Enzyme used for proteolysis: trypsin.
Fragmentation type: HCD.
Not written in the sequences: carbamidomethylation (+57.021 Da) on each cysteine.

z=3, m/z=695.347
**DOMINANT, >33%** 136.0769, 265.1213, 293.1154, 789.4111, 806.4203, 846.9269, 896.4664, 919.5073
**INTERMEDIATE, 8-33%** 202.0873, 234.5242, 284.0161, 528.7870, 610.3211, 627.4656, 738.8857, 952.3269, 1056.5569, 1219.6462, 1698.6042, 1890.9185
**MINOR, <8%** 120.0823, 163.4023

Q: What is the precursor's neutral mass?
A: Computed: 2083.019 Da. Method: (m/z − 1.00728) × 3.

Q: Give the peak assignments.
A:
806.4203  y6+
919.5073  y7+
1056.5569  y8+
528.7870  y8++
1219.6462  y9+
610.3211  y9++
738.8857  y12++
789.4111  y13++
846.9269  y14++
896.4664  y15++
293.1154  b2+
265.1213  a2+
120.0823  immonium F
136.0769  immonium Y

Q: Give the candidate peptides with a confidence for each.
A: YEVDTSGIYHINQEIFR
Confidence in the match: 0.99

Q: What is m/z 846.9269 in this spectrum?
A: You are looking at y14++ at m/z 846.9269, which corresponds to the last 14 residues (DTSGIYHINQEIFR), charge 2+.

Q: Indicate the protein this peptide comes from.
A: Alpha-2,8-sialyltransferase 8E (ST8SIA5, O15466), residues 132 to 148.

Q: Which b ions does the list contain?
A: b2.